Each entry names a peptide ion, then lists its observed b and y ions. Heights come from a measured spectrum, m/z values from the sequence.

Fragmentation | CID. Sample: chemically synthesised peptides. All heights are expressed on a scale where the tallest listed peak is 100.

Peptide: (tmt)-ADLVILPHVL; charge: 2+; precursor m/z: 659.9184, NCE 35
[544.84,100] <b8++>
[854.55,100] <b6+>
[594.37,77] <b9++>
[741.47,28] <b5+>
[465.28,25] <y4+>
[628.39,14] <b4+>
[578.37,5] <y5+>
[368.23,4] <y3+>
[416.23,4] <b2+>
[529.32,3] <b3+>
[903.60,3] <y8+>
[951.61,3] <b7+>
[1088.67,3] <b8+>
[691.45,1] <y6+>

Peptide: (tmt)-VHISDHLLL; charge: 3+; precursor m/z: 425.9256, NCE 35
[516.30,100] <b7++>
[572.84,34] <b8++>
[459.75,28] <b6++>
[466.30,9] <b2+>
[245.19,8] <y2+>
[405.74,8] <y7++>
[248.17,5] <y4++>
[697.39,5] <y6+>
[132.10,2] <y1+>
[233.65,2] <b2++>
[290.19,2] <b3++>
[333.71,2] <b4++>
[391.22,2] <b5++>
[349.20,1] <y6++>

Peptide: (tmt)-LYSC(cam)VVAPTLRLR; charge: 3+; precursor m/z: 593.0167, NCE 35
[557.39,100] <y4+>
[755.49,47] <y6+>
[852.45,39] <b5+>
[745.42,38] <b11++>
[801.97,36] <b12++>
[717.90,28] <y12++>
[753.38,27] <b4+>
[826.53,27] <y7+>
[506.32,24] <b2+>
[378.25,20] <y6++>
[463.30,12] <y8++>
[512.83,12] <y9++>
[413.77,11] <y7++>
[951.52,9] <b6+>
[175.12,7] <y1+>
[1022.55,7] <b7+>
[343.25,5] <b1+>
[636.37,5] <y11++>
[329.72,4] <y5++>
[658.44,4] <y5+>
[288.20,3] <y2+>
[592.85,3] <y10++>
[925.59,3] <y8+>
[444.30,1] <y3+>
[593.35,1] <b3+>

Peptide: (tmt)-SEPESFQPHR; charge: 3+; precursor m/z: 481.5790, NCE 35
[446.24,100] <b2+>
[409.23,50] <y3+>
[450.72,21] <y7++>
[386.20,15] <y6++>
[672.34,13] <b4+>
[759.37,11] <b5+>
[537.29,9] <y4+>
[634.81,7] <b9++>
[156.59,5] <y2++>
[175.12,5] <y1+>
[205.12,4] <y3++>
[684.36,4] <y5+>
[771.39,4] <y6+>
[342.68,3] <y5++>
[906.44,3] <b6+>
[269.15,2] <y4++>
[312.18,2] <y2+>
[499.25,2] <y8++>
[543.30,2] <b3+>
[317.20,1] <b1+>
[563.77,1] <y9++>

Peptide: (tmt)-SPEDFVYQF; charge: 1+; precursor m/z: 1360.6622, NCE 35
[1195.58,100] <b8+>
[658.32,97] <b4+>
[904.46,81] <b6+>
[1067.52,68] <b7+>
[805.39,48] <b5+>
[1044.47,23] <y8+>
[543.30,9] <b3+>

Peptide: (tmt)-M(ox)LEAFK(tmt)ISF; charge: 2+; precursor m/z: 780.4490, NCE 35
[697.91,100] <b8++>
[654.39,90] <b7++>
[941.57,64] <y6+>
[597.85,52] <b6++>
[1183.69,45] <y8+>
[870.53,30] <y5+>
[1070.61,30] <y7+>
[619.33,29] <b3+>
[723.46,24] <y4+>
[377.21,18] <b1+>
[690.37,16] <b4+>
[490.29,12] <b2+>
[837.44,11] <b5+>
[471.29,2] <y6++>

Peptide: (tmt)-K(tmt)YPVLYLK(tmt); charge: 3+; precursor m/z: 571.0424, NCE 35
[530.35,100] <b5++>
[376.28,84] <y1+>
[473.81,79] <b4++>
[652.42,57] <y3+>
[611.88,54] <b6++>
[765.51,51] <y4+>
[489.36,41] <y2+>
[961.63,24] <y6+>
[294.22,16] <b1++>
[424.28,16] <b3++>
[668.43,13] <b7++>
[587.43,9] <b1+>
[750.49,8] <b2+>
[864.58,5] <y5+>
[946.61,5] <b4+>
[1059.70,4] <b5+>
[1124.69,4] <y7+>
[1222.76,3] <b6+>
[432.79,2] <y5++>
[481.32,2] <y6++>
[188.64,1] <y1++>
[562.85,1] <y7++>
[1335.84,1] <b7+>

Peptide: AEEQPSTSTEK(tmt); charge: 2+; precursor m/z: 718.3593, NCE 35
[978.53,100] <y7+>
[489.77,22] <y7++>
[458.19,19] <b4+>
[693.40,17] <y4+>
[606.37,12] <y3+>
[553.80,11] <y8++>
[618.32,11] <y9++>
[376.28,9] <y1+>
[505.32,8] <y2+>
[794.45,7] <y5+>
[330.13,6] <b3+>
[743.32,5] <b7+>
[881.48,5] <y6+>
[555.24,4] <b5+>
[1060.44,4] <b10+>
[642.27,3] <b6+>
[830.35,3] <b8+>
[682.84,2] <y10++>
[931.40,2] <b9+>
[1106.59,2] <y8+>

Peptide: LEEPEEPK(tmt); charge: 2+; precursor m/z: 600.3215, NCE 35
[473.33,100] <y2+>
[828.47,70] <y5+>
[414.74,66] <y5++>
[727.31,53] <b6+>
[479.26,34] <y6++>
[372.18,25] <b3+>
[243.13,15] <b2+>
[376.28,15] <y1+>
[731.41,7] <y4+>
[957.51,6] <y6+>
[824.37,4] <b7+>
[469.23,3] <b4+>
[543.78,3] <y7++>